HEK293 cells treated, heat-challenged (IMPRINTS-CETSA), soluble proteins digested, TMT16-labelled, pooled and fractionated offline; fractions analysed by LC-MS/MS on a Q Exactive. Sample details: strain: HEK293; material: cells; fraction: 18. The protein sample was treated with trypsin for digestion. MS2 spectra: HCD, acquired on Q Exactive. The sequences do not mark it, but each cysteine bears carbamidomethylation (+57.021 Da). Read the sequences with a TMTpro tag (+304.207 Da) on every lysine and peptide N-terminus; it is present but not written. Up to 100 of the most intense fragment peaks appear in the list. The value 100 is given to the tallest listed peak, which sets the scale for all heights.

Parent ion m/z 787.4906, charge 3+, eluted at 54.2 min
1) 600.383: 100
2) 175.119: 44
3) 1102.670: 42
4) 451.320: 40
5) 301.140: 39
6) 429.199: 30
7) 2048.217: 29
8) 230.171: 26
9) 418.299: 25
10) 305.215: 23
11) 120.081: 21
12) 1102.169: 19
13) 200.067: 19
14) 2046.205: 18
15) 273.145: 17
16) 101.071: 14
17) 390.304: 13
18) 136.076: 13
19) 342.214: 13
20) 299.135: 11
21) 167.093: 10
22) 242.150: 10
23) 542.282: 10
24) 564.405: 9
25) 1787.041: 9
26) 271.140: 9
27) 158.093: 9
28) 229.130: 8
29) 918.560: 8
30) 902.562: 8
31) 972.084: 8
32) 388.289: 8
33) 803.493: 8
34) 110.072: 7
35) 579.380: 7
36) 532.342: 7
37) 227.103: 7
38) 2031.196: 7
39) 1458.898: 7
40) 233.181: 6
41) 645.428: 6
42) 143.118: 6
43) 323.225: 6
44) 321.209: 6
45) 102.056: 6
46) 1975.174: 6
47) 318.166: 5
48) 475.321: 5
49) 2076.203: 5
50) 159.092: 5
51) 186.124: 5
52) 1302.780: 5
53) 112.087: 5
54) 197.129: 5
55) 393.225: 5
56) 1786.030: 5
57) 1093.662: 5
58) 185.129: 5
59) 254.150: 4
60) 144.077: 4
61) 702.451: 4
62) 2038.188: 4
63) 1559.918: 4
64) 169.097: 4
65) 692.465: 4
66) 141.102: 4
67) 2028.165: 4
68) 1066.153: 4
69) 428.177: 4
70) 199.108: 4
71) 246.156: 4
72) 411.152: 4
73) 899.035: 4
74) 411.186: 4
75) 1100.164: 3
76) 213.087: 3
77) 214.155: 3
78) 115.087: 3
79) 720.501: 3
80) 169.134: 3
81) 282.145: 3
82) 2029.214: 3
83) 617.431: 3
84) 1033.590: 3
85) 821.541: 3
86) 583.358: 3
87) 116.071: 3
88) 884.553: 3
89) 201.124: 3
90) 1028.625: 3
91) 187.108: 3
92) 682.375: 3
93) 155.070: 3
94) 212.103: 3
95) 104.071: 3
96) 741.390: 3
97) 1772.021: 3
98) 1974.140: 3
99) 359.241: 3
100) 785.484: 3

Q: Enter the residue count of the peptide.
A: Its length is 18 residues.

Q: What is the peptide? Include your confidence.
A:
#1 IGGIGTVPVGRVETGVLK, 99%

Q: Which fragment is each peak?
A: y1 at 451.32, y2 at 564.41, y4 at 720.50, y5 at 821.54, y11 at 1458.90, y17++ at 972.08, b1 at 418.30, b2 at 475.32, b3 at 532.34, b4 at 645.43, b5 at 702.45, b6 at 803.49, b7 at 902.56, b16++ at 899.04, b6-H2O at 785.48, b7-H2O at 884.55, a1 at 390.30, a4 at 617.43, E immonium at 102.06, R-NH3 immonium at 112.09, tag ion at 305.22

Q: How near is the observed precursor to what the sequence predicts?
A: Compared with the calculated m/z (787.4889), the error amounts to +2.2 ppm.

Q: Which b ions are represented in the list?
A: b1, b2, b3, b4, b5, b6, b7 and b16.